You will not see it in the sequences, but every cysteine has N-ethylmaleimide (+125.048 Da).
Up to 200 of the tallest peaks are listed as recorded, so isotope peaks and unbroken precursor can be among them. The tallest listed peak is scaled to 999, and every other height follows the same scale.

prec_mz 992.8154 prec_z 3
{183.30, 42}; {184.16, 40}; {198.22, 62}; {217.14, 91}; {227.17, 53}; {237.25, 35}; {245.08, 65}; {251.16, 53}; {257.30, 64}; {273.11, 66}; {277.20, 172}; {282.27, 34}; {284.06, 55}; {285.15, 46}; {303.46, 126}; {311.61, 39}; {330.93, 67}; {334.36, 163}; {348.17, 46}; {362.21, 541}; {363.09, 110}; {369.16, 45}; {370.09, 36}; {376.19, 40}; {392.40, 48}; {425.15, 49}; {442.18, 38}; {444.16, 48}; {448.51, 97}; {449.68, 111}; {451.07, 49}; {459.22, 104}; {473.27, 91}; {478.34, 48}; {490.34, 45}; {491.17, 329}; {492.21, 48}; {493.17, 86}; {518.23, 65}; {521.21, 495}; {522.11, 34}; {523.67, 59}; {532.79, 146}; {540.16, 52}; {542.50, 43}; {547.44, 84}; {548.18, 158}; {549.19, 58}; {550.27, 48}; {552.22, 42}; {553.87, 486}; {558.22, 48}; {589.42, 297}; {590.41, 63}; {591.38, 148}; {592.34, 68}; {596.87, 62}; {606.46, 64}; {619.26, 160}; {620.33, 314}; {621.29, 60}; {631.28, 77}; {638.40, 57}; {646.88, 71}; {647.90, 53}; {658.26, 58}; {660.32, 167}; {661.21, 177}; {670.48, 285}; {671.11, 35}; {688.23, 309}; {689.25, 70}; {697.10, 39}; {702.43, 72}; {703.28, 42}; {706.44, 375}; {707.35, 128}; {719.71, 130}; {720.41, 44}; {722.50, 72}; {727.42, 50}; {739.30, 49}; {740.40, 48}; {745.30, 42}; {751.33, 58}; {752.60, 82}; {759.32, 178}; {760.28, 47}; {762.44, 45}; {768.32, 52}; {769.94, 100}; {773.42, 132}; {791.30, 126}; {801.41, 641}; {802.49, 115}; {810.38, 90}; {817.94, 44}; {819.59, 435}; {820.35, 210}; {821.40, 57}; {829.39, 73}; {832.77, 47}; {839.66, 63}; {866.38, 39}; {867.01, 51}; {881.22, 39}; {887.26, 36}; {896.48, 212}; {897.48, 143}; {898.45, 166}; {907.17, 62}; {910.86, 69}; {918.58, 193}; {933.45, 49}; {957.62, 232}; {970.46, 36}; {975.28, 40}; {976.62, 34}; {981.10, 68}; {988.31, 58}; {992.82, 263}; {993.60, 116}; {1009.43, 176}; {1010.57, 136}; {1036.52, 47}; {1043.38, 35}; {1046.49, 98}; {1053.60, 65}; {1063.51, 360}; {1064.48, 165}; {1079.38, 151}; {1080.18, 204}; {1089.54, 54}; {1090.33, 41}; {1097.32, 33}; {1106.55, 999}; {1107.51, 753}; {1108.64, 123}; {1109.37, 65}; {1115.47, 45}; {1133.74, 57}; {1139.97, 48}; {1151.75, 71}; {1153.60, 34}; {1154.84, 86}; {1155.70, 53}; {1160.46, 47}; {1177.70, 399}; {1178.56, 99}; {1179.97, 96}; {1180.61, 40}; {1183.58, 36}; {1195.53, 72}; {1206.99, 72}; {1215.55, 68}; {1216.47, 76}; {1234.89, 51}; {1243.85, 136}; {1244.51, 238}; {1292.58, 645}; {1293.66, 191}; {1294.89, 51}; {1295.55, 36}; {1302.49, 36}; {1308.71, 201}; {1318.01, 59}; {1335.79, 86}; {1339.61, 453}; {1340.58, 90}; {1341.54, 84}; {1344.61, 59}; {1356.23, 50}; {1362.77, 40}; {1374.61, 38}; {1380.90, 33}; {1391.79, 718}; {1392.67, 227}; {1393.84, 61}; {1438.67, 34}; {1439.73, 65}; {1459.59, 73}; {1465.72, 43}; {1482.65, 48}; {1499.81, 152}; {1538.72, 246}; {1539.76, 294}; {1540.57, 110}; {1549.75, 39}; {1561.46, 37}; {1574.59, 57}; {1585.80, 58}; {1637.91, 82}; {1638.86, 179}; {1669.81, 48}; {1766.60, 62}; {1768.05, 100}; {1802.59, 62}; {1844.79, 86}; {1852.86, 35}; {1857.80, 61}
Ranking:
1. (-17.03)-QIHEGASLPFFEVFVDAPLHVCEQR (almost certain)
PTMs: cyclisation to pyroglutamate on the N-terminus
Molecular formula: C137H198N34O39S
Error: -1.1 ppm
Explained intensity: 52%
Observed mass: 2975.424 Da
Order taken from the database: Q1-H3, L8-P9, F11-E12, C22-R25
Identified fragments:
y4 660.32
y5 759.32
y6 896.48
y7 1009.43
y8 1106.55
y8²⁺ 553.87
y9 1177.70
y9²⁺ 589.42
y10 1292.58
y11 1391.79
y12 1538.72
y12²⁺ 769.94
y13 1637.91
y13²⁺ 819.59
y15²⁺ 957.62
y19²⁺ 1179.97
y21²⁺ 1243.85
b3 362.21
b4 491.17
b5 548.18
b6 619.26
b7 706.44
b9²⁺ 459.22
b10 1063.51
b12 1339.61
b12²⁺ 670.48
b13 1438.67
b14 1585.80
b21³⁺ 773.42
y8-NH3 1089.54
b4-H2O 473.27
b8-H2O 801.41
b9-H2O 898.45
b10-NH3 1046.49
y13-H2O²⁺ or y20³⁺ 810.38
b3 iso1 363.09
b4 iso1 492.21
b5 iso1 549.19
b7 iso1 707.35
y5 iso1 760.28
b8-H2O iso1 802.49
y6 iso1 897.48
y7 iso1 1010.57
b10 iso1 1064.48
y8 iso1 1107.51
y9 iso1 1178.56
y10 iso1 1293.66
b12 iso1 1340.58
y11 iso1 1392.67
y12 iso1 1539.76

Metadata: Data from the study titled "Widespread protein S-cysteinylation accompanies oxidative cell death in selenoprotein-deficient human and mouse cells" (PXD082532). Species in the dataset: Homo sapiens and Mus musculus. Recorded for this sample: extract: in-gel tryptic digest. enzyme=trypsin. Setup: Orbitrap Fusion Lumos, HCD. Fragments were measured at unit resolution, so match them within 0.5 m/z.